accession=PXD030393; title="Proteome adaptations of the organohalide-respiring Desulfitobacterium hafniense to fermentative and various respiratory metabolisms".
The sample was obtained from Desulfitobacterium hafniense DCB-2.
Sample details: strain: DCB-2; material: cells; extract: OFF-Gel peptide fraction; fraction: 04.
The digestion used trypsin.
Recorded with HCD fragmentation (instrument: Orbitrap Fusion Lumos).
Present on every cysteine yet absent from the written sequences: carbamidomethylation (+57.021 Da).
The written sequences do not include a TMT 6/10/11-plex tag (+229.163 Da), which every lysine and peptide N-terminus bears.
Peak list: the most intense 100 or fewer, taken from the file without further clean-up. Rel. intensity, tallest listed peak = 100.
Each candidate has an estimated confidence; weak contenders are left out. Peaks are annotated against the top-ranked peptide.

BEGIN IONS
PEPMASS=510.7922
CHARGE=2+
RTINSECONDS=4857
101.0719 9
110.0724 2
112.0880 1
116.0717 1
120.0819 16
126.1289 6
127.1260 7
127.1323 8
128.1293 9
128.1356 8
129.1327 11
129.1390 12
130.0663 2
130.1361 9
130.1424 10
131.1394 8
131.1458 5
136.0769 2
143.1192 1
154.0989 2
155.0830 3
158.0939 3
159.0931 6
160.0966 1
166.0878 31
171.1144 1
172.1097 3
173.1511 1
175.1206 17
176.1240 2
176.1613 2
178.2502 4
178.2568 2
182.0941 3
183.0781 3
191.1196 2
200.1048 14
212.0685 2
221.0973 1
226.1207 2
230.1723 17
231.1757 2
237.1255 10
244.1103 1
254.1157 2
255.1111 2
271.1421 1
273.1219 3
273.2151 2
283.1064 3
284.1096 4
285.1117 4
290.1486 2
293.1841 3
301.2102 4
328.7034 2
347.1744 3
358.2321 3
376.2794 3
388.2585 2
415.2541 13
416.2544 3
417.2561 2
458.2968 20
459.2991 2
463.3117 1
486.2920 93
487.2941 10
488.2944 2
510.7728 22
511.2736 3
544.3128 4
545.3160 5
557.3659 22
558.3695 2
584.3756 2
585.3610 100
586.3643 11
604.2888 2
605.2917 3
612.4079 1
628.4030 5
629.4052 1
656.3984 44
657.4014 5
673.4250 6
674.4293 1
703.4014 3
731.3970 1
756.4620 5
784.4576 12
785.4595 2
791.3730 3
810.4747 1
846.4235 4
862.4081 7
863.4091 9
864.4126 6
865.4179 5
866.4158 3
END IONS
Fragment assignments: imm(Q) at 101.07, imm(F) at 120.08, reporter at 126.13, reporter at 127.13, reporter at 127.13, reporter at 128.13, reporter at 128.14, reporter at 129.13, reporter at 129.14, reporter at 130.14, reporter at 130.14, reporter at 131.14, reporter at 131.15, internal-AV-CO at 143.12, y(1) at 166.09, internal-AV at 171.11, internal-AQ-CO at 172.11, internal-AQ at 200.10, tag ion at 230.17, tag ion 13C at 231.18, y(2) at 237.13, internal-AQA at 271.14, a(1) at 273.22, b(1) at 301.21, y(3)-H2O at 347.17, b(2) at 358.23, b(3) at 415.25, b(3) 13C at 416.25, b(3) 13C2 at 417.26, a(4) at 458.30, a(4) 13C at 459.30, b(4) at 486.29, b(4) 13C at 487.29, b(4) 13C2 at 488.29, a(5) at 557.37, a(5) 13C at 558.37, b(5) at 585.36, b(5) 13C at 586.36, a(6) at 628.40, a(6) 13C at 629.41, b(6) at 656.40, b(6) 13C at 657.40, a(7) at 756.46, b(7) at 784.46, b(7) 13C at 785.46
ID: AGGAVAQAF, probability 0.99
Modifications: only the fixed ones; Theoretical neutral mass: 1019.5603 Da; Mass error: +9.4 ppm; Explained intensity: 75%; Bond coverage: 8 of 8; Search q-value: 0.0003; Protein match: Elongation factor Tu (tuf, B8G1W4); Location: 39-47; Protein's organism: Desulfitobacterium hafniense; Measured neutral mass: 1019.570 Da; Specificity: one end was not made by the enzyme